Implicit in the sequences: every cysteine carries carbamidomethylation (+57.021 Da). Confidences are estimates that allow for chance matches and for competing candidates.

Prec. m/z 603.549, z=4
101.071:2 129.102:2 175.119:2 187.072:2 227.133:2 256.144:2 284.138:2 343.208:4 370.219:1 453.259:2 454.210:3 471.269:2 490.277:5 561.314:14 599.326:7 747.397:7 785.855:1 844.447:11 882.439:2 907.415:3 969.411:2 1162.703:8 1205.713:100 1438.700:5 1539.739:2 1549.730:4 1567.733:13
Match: RAAATQPDAKDTPDEPWAFPAR
Reliability: confident, 99%
Formula: C106H159N31O34; Calculated mass: 2410.1666 Da; Intensity explained: 40%; Bond coverage: 11 of 21; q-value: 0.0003; From protein: Staphylococcal nuclease domain-containing protein 1 (SND1, Q7KZF4); Position in protein: 62-83; Neutral mass: 2410.167 Da; Order not shown by the fragments: R1-A4, P7-A9, K10-D14, P20-A21
Identified fragments: y5 (561.314), b15 (1567.733), y7 (844.447), b6 (599.326), y6 (747.397), y4 (490.277), b14 (1438.700), b15-H2O (1549.730), y3 (343.208), y1 (175.119), b5 (471.269), b5-H2O (453.259), a15 (1539.739), immonium Q (101.071), b9 (882.439), b5-H2O^2 (227.133), b4 (370.219)

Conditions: Sample species: Homo sapiens. Protease for the digest: trypsin. Measurements were performed with Q Exactive Plus as the instrument. Fragments with a clear isotope pattern were recalculated as singly charged ions.